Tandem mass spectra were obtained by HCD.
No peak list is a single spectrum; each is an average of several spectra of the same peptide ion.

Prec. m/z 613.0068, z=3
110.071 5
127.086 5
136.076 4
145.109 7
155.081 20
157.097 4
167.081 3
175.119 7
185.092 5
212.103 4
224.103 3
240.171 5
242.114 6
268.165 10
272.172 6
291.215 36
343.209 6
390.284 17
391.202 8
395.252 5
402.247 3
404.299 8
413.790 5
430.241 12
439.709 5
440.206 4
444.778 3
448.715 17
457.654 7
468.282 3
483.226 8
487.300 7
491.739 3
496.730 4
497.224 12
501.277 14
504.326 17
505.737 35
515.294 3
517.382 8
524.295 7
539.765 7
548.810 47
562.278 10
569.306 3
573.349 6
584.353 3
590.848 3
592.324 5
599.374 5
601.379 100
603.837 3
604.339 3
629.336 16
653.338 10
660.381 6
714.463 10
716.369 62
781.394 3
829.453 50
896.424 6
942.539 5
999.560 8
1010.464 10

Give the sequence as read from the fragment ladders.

At charge 3+, a precursor m/z of 613.0068 gives a neutral mass of 1835.999 Da.

Stepping through the y ions from the C-terminus, beginning from water plus a proton (19.018):
y1 291.215: +272.197 = K(+144.10)
y2 390.284: +99.069 = V
y3 504.326: +114.042 = N
y4 601.379: +97.053 = P
y5 714.463: +113.084 = L/I
Difference between MH+ and the last y ion: 1122.54 = an open gap

b ladder from the N-terminus, baseline proton = 1.007:
b2 395.252: +394.245 = a gap that may be H + L/I, after taking off the terminal +144.10 (this step gives no order)
b3 524.295: +129.043 = E
b4 653.338: +129.043 = E
b5 781.394: +128.056 = Q
b6 896.424: +115.030 = D
b7 1010.464: +114.040 = N

b 1010.464 plus y 714.463 differs from the neutral mass plus two protons by 113.09 = L/I

From these steps alone: [394.245 Da]EEQDNLLPNVK(itraq4). Leu and Ile weigh the same, so both are written L.

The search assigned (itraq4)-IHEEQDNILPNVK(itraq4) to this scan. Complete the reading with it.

394.245: (itraq4)-IH, 394.245 by calculation
The whole peptide comes to 1835.998 Da, against 1835.999 measured.

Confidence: 0.99
Explained peaks: 291.215 -> y1 | 390.284 -> y2 | 504.326 -> y3 | 601.379 -> y4 | 714.463 -> y5 | 395.252 -> b2 | 524.295 -> b3 | 653.338 -> b4 | 781.394 -> b5 | 391.202 -> b5^2 | 896.424 -> b6 | 448.715 -> b6^2 | 1010.464 -> b7 | 505.737 -> b7^2 | 562.278 -> b8^2 | 487.300 -> y3-NH3 | 584.353 -> y4-NH3 | 439.709 -> b6-H2O^2 | 440.206 -> b6-NH3^2 | 496.730 -> b7-H2O^2 | 497.224 -> b7-NH3^2 | 212.103 -> PN internal | 110.071 -> imm H | 145.109 -> tag ion